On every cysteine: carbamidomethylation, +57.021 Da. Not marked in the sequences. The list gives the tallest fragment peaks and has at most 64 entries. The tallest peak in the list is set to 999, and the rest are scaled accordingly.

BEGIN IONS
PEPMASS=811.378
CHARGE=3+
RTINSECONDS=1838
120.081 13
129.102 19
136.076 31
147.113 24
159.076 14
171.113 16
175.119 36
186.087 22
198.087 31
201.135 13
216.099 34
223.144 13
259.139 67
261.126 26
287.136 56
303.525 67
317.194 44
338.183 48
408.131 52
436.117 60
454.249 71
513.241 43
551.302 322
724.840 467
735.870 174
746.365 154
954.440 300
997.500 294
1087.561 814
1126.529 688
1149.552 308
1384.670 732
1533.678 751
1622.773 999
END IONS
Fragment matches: 175.119 -> y1, 317.194 -> y3, 454.249 -> y4, 551.302 -> y5, 997.500 -> y9, 1126.529 -> y10, 1533.678 -> y13, 159.076 -> b2, 216.099 -> b3, 287.136 -> b4, 198.087 -> b3-H2O, 259.139 -> a4, 120.081 -> imm(F), 136.076 -> imm(Y)
Possible identities:
- ASGAAGQAATLYDEEGQFNPHAAR (confidence 90%)
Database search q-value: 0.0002; From protein: CP-type G domain-containing protein (CHLRE_12g533050v5, A0A2K3D4Y7); Residues: 556-579; Residues whose order the peaks leave open: A1-S2, A5-L11, Y12-E14, G16-N19

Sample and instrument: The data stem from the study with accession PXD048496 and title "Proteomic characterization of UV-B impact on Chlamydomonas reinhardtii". The material is from Chlamydomonas reinhardtii. Sample details: material: cells, membrane-enriched pellet; treatment: UV-B; time: 16 h; medium: High Salt Medium. Proteins were subjected to digestion with trypsin. Spectrometer: Q Exactive HF.